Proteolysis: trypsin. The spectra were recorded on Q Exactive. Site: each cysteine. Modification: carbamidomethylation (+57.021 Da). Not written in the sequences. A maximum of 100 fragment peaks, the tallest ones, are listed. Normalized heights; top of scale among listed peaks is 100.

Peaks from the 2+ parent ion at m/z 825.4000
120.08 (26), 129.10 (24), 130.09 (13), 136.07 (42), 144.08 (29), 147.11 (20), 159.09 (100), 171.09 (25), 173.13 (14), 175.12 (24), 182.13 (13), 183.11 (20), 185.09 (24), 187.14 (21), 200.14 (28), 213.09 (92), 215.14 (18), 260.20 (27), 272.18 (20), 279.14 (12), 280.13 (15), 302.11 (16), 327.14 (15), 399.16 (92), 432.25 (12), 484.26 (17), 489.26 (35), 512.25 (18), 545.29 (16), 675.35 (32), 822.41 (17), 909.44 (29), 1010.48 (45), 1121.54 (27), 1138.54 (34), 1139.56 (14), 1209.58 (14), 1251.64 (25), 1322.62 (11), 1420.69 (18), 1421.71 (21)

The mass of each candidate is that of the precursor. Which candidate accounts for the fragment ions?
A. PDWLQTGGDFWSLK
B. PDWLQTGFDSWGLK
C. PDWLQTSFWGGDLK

Choose C, PDWLQTSFWGGDLK. Tally of matched b and y ions: 9 for A, 9 for B and 13 for C.

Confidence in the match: 0.99
Fragment annotation: 120.08 [Imm-F] | 129.10 [y1-H2O] | 130.09 [y1-NH3] | 147.11 [y1] | 159.09 [Imm-W] | 185.09 [a2] | 213.09 [b2] | 260.20 [y2] | 302.11 [int. DW] | 399.16 [b3] | 432.25 [y4] | 484.26 [a4] | 489.26 [y5] | 512.25 [b4] | 675.35 [y6] | 822.41 [y7] | 909.44 [y8] | 1010.48 [y9] | 1121.54 [y10-NH3] | 1138.54 [y10] | 1251.64 [y11] | 1420.69 [y12-NH3]